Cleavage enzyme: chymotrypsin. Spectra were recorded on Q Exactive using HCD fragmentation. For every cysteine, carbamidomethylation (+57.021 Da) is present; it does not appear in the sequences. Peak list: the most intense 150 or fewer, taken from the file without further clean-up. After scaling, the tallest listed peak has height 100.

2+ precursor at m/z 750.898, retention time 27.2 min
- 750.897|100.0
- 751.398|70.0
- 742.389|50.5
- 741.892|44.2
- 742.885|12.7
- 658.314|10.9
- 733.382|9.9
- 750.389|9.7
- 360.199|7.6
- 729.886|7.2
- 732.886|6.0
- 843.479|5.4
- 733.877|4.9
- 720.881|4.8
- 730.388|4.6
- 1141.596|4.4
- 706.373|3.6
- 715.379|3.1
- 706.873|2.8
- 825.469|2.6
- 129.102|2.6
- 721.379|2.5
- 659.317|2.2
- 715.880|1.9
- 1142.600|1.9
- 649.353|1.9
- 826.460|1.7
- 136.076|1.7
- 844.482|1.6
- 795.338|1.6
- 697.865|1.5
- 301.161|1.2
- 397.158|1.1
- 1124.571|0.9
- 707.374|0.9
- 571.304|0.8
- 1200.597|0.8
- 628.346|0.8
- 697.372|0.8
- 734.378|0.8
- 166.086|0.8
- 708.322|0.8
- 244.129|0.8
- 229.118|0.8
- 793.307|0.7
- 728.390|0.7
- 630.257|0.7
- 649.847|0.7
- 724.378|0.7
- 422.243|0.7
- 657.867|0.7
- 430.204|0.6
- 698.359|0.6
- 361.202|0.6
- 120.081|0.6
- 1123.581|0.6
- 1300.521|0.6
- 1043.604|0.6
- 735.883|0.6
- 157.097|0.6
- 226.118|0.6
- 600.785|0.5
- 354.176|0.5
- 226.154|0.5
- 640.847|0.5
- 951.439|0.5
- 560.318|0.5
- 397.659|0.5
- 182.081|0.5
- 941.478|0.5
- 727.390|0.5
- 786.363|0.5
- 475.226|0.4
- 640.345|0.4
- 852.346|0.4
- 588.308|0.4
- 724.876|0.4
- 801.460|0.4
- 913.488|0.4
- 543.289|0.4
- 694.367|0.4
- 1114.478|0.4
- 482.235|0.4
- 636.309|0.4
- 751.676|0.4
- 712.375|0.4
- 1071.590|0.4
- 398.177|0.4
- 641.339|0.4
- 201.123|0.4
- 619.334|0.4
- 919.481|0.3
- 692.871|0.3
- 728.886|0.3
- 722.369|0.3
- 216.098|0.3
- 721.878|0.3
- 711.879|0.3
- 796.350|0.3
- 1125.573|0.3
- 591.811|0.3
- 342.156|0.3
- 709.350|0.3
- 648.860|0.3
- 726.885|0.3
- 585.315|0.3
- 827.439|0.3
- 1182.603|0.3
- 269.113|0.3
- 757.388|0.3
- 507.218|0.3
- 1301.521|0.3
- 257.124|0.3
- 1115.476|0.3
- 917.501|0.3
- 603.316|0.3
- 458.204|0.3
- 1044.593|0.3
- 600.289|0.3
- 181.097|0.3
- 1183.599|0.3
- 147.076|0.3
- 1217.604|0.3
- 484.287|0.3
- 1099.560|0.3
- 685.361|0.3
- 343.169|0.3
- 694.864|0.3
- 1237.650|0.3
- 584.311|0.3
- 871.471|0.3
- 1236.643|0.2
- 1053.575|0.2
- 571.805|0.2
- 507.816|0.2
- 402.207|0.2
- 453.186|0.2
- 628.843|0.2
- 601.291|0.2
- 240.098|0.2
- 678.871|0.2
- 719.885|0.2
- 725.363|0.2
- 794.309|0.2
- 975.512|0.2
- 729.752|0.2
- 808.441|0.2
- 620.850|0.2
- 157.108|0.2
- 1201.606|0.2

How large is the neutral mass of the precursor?
The value is 1499.781 Da, the product of (m/z − 1.00728) and 2.

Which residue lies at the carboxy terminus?
Residue: alanine (A).

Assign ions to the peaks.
[(360.199, "y3 +RNA"), (475.226, "y4 +D"), (588.308, "y5 +I"), (843.479, "y7 +VR"), (422.243, "y7 2+"), (1071.590, "y9 +ID"), (678.871, "y11 2+ +RE"), (301.161, "b3 +SGR"), (430.204, "b4 +E"), (543.289, "b5 +I"), (658.314, "b6 +D"), (757.388, "b7 +V"), (913.488, "b8 +R"), (1141.596, "b10 +ID"), (571.304, "b10 2+"), (649.353, "b11 2+ +R"), (706.373, "b12 2+ +N"), (343.169, "y3-NH3"), (727.390, "y6-NH3"), (825.469, "y7-H2O"), (826.460, "y7-NH3"), (941.478, "y8-NH3"), (1053.575, "y9-H2O"), (591.811, "y10-H2O 2+"), (1123.581, "b10-H2O"), (1124.571, "b10-NH3"), (640.345, "b11-H2O 2+"), (697.372, "b12-H2O 2+"), (697.865, "b12-NH3 2+"), (402.207, "a4"), (741.892, "precursor-H2O 2+"), (742.389, "precursor-NH3 2+"), (750.897, "precursor 2+"), (201.123, "internal ID-CO"), (229.118, "internal ID"), (484.287, "internal IDVR"), (361.202, "y3 13C"), (571.805, "b10 2+ 13C"), (640.847, "b11-H2O 2+ 13C"), (659.317, "b6 13C"), (706.873, "b12 2+ 13C"), (707.374, "b12 2+ 13C2"), (742.885, "precursor-NH3 2+ 13C"), (751.398, "precursor 2+ 13C"), (844.482, "y7 13C"), (1125.573, "b10-NH3 13C"), (1142.600, "b10 13C")]

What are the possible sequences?
SGREIDVRIDRNA - 0.95

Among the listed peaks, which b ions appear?
b3, b4, b5, b6, b7, b8, b10, b11 and b12.

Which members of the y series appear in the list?
y3, y4, y5, y7, y9 and y11.